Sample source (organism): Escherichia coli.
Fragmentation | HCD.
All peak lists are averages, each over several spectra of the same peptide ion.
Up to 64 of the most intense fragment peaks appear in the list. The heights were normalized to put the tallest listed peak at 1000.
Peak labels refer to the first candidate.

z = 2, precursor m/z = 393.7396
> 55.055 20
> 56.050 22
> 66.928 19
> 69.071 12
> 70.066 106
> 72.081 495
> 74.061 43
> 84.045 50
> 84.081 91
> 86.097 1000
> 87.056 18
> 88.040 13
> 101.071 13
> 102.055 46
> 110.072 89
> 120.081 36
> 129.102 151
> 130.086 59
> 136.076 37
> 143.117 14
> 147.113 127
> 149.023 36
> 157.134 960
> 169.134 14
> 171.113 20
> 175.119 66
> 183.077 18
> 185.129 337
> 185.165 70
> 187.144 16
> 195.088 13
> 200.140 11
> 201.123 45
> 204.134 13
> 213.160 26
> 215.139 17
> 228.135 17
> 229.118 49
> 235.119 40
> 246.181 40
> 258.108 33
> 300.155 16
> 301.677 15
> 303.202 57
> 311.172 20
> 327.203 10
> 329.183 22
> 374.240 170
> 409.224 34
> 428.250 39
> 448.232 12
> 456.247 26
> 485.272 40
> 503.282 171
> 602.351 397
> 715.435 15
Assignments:
mz,ion
72.08,immonium V
84.05,immonium E-H2O
84.08,immonium K-NH3
86.10,immonium L/I
102.06,immonium E
129.10,y1-H2O
130.09,y1-NH3
147.11,y1
157.13,a2
185.13,b2
185.17,internal LV-CO
201.12,internal VE-CO
213.16,internal LV
228.14,internal AGV
229.12,internal VE
246.18,y2
258.11,internal EAG
300.16,internal VEA
301.68,y6++
303.20,y3
374.24,y4
485.27,y5-H2O
503.28,y5
602.35,y6
715.44,y7
Candidate sequences:
- ALVEAGVK	99%
Elemental formula: C35H63N9O11 | Monoisotopic mass: 785.4647 Da | Stretches of unproven order: none